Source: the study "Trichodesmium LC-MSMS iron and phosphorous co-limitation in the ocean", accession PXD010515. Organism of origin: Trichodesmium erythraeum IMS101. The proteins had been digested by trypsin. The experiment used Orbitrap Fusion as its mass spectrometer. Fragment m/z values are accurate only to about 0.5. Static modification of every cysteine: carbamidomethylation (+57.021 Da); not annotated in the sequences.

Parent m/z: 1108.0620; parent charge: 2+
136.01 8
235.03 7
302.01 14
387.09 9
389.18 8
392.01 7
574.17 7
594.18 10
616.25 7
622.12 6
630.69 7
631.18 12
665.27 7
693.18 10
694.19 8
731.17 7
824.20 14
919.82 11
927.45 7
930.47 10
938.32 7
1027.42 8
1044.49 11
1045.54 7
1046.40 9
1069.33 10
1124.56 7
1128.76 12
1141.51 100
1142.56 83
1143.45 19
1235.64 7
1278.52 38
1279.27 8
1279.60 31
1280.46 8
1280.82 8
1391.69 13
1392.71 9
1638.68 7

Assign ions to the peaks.
  1141.51 y_10
  1142.56 y_10 13C
  1278.52 y_11
  302.01 b_3
  824.20 b_7
  1391.69 y_12
  1044.49 y_9
  930.47 y_8
  693.18 b_6
  1392.71 y_12 13C
  1046.40 a_9
  387.09 a_4
  136.01 imm Y
  1027.42 y_9-NH3
  389.18 y_3
  630.69 y_11-H2O++
  616.25 y_5
  665.27 a_6
  1124.56 y_10-NH3
  1045.54 y_9 13C

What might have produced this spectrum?
VSDLYDMIHPNSLNNLTIR
Confidence: 99%

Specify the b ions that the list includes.
b3, b6 and b7.

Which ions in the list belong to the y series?
y3, y5, y8, y9, y10, y11 and y12.

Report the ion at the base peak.
The signal at m/z 1141.51 is annotated y_10: the last 10 residues (PNSLNNLTIR), charge 1+.